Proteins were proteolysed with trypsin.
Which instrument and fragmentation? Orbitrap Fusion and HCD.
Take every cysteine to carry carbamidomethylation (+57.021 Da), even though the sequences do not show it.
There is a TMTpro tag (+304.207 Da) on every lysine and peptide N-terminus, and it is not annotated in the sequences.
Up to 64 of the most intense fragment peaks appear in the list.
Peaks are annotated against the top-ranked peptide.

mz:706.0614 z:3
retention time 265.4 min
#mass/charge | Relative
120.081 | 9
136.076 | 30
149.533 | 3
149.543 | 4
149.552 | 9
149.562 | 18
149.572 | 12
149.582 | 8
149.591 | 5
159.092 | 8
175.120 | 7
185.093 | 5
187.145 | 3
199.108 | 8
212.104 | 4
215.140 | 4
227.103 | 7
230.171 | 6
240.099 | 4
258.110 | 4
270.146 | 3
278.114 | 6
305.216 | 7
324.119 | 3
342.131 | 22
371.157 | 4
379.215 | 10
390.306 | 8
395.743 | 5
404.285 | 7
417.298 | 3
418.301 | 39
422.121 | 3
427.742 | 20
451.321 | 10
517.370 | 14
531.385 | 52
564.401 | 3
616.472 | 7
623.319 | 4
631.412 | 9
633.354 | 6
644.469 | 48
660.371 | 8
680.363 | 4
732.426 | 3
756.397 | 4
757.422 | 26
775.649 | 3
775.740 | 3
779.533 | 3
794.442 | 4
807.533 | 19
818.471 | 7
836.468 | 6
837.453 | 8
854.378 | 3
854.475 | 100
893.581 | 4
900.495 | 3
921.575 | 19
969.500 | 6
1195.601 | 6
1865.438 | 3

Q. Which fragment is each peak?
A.
136.08: Y immonium
175.12: y1
199.11: internal PE-CO
212.10: internal NP
227.10: internal PE
278.11: internal YN
305.22: whole tag
324.12: internal PED-H2O
342.13: internal PED
371.16: internal PGSE
379.22: y7²⁺
390.31: a1
418.30: b1
427.74: y8²⁺
531.39: b2
616.47: a3
644.47: b3
660.37: y6
757.42: y7
779.53: a4
807.53: b4
836.47: y8-H2O
837.45: y8-NH3
854.48: y8
893.58: a5
921.58: b5
969.50: y9
1195.60: y11

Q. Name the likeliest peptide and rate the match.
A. {"LLIYNPEDPPGSEVLR": "99%"}